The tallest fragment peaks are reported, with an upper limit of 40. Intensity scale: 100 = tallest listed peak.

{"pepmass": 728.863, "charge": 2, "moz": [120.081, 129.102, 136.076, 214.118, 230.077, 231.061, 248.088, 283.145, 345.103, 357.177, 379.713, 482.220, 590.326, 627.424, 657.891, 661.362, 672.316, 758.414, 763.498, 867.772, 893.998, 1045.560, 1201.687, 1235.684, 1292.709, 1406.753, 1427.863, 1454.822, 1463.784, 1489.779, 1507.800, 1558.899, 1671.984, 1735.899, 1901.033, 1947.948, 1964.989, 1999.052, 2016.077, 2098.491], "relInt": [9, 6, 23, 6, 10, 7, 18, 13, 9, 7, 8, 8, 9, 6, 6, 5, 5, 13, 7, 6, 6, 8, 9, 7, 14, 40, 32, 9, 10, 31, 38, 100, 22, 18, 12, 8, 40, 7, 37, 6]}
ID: LNELLSDPEVVND
Reliability: likely, 75%
Labelled peaks: 230.08 y2-H2O, 231.06 y2-NH3, 248.09 y2, 357.18 b3, 672.32 y6

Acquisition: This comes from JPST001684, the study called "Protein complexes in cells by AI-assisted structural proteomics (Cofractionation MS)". The biological source of the sample is Bacillus subtilis subsp. subtilis str. 168. The study maps protein–protein interactions in Bacillus subtilis by combining in-cell crosslinking MS, co-fractionation MS and AlphaFold-Multimer structure prediction. In this co-fractionation dataset, lysates of cells crosslinked in vivo with DSSO and of untreated cells (three replicates each) were separated by size exclusion chromatography and fractions analysed by label-free LC-MS/MS to compare co-elution profiles. Recorded for this sample: strain: 168. Digestion: trypsin. The peptides were measured on Q Exactive.